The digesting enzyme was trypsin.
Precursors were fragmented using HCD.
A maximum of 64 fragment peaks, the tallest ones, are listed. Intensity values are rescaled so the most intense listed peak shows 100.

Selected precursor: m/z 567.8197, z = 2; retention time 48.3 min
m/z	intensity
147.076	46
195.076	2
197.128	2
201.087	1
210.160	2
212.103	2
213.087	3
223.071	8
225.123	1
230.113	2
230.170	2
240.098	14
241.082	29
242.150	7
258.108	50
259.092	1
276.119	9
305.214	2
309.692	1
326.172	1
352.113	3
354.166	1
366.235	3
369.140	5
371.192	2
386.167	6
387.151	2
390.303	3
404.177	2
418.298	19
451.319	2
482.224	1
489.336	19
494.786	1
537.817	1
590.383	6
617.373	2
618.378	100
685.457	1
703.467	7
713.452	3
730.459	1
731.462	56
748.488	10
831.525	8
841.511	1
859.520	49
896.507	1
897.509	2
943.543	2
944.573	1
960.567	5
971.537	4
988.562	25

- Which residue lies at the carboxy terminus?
  Glutamine, symbol Q.

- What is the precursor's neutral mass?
  First m/z − 1.00728, then × 2: 1133.625 Da.

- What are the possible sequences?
  [TMTpro]-LAELQEQ, probability 0.98

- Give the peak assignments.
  {"y1": 147.076, "y2": 276.119, "y3": 404.177, "b1": 418.298, "b2": 489.336, "b3": 618.378, "b4": 731.462, "b5": 859.520, "b6": 988.562, "y2-18": 258.108, "y2-17": 259.092, "y3-18": 386.167, "y3-17": 387.151, "b4-18": 713.452, "b5-18": 841.511, "b6-17": 971.537, "a1": 390.303, "a3": 590.383, "a4": 703.467, "a5": 831.525, "a6": 960.567, "int(AE)": 201.087, "int(LQ)": 242.150, "int(ELQ)": 371.192, "intact tag": 305.214}

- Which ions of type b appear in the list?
  b1, b2, b3, b4, b5 and b6.

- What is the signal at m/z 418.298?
  Peak m/z 418.298 -> b1: the first residue (L), charge 1+.